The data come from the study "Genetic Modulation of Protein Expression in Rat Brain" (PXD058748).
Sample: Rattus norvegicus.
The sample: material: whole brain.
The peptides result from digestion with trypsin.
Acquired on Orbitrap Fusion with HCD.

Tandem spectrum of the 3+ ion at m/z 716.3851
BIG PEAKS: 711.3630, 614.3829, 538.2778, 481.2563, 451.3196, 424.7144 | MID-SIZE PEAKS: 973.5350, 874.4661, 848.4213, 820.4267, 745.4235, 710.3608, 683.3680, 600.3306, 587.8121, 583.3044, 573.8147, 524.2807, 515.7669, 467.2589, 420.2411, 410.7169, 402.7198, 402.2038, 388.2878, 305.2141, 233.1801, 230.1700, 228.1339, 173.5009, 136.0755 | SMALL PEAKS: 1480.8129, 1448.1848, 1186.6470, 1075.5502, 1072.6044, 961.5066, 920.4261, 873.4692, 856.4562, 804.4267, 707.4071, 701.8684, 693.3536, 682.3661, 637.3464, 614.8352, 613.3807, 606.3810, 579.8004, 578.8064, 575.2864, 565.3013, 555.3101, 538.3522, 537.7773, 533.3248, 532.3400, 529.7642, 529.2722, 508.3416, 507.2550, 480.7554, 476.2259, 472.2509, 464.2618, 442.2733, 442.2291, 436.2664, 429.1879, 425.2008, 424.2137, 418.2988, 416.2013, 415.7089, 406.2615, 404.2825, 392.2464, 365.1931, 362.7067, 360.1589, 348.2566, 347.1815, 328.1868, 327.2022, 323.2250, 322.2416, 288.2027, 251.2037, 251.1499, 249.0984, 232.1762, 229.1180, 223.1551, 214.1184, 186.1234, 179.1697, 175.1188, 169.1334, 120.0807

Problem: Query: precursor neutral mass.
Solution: 2146.133 Da, the result of (m/z minus 1.00728) times 3.

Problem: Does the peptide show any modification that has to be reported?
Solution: Yes - a TMTpro tag on the N-terminus and a TMTpro tag on K12.

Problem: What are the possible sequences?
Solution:
1) (+304.21)-DYQHLNVVEMYK(+304.21) | 99%

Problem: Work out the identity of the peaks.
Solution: 711.3630: b(3), 424.7144: b(4)++, 538.2778: b(6)++, 451.3196: y(1), 481.2563: b(5)++, 614.3829: y(2), 587.8121: b(7)++, 420.2411: b(1), 583.3044: b(2), 874.4661: y(4), 745.4235: y(3), 973.5350: y(5), 305.2141: cleaved tag, 848.4213: b(4), 683.3680: a(3), 136.0755: immonium Y, 228.1339: internal LN, 820.4267: a(4), 416.2013: b(4)-NH3++, 365.1931: internal HLN, 251.1499: internal HL, 1186.6470: y(7), 415.7089: b(4)-H2O++, 637.3464: b(8)++, 186.1234: internal NV-CO, 555.3101: a(2), 529.2722: b(6)-H2O++, 701.8684: b(9)++, 229.1180: internal VE, 1072.6044: y(6), 223.1551: internal HL-CO, 214.1184: internal NV, 856.4562: y(4)-H2O, 578.8064: b(7)-H2O++, 1075.5502: b(6), 464.2618: internal HLNV, 327.2022: internal LNV, 693.3536: b(3)-H2O, 529.7642: b(6)-NH3++, 429.1879: internal YQH, 442.2291: internal NVVE, 961.5066: b(5), 472.2509: b(5)-H2O++, 392.2464: a(1), 360.1589: internal VEM, 328.1868: internal VVE

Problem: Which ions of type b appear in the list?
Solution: b1, b2, b3, b4, b5, b6, b7, b8 and b9.

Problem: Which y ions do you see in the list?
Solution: y1, y2, y3, y4, y5, y6 and y7.

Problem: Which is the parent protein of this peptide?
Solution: non-specific serine/threonine protein kinase (Pak6, A0ABK0LCF1), residues 458 to 469.

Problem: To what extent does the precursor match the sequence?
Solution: Error -2.0 ppm vs. calculated m/z 716.3865.